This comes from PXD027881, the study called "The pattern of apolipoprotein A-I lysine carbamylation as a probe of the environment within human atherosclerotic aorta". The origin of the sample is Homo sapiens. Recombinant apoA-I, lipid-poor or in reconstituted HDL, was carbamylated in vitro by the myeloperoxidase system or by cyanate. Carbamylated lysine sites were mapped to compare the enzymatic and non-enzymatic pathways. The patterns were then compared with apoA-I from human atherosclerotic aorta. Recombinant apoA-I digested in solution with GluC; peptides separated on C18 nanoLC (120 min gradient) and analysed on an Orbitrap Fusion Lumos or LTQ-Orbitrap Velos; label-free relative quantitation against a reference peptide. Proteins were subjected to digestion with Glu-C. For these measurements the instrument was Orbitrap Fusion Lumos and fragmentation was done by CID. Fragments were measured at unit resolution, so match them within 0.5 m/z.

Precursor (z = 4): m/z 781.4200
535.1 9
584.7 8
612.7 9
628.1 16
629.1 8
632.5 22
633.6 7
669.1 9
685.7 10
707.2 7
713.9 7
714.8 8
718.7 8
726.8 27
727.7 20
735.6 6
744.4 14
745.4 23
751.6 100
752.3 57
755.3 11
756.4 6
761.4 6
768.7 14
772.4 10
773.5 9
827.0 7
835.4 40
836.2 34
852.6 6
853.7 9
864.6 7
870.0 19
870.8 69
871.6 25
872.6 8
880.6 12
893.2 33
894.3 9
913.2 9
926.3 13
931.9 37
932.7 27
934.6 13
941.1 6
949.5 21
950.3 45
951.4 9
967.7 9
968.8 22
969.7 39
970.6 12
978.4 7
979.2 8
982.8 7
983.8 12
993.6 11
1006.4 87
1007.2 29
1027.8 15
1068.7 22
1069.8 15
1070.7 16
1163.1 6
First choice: GSALGKQLN(deam)LKLLDNWDSVTSTFSKLRE with an M+1 precursor (favoured); else GSALGKQ(deam)LNLKLLDNWDSVTSTFSKLRE with an M+1 precursor (outside chance)
Taxon: Homo sapiens
Labelled peaks (top candidate):
* 535.1 = y9 2+
* 584.7 = y10 2+
* 632.5 = y5
* 633.6 = y5 isotope
* 685.7 = y12 2+ or b19 3+
* 751.6 = y19 3+
* 761.4 = y6-H2O
* 835.4 = y14 2+
* 852.6 = b9-H2O
* 880.6 = y7
* 893.2 = y15 2+
* 913.2 = y23 3+
* 931.9 = y24 3+
* 967.7 = y8
* 978.4 = b18 2+
* 983.8 = b10
* 1006.4 = y17 2+
* 1027.8 = b19 2+
* 1068.7 = y9
* 1069.8 = y9 isotope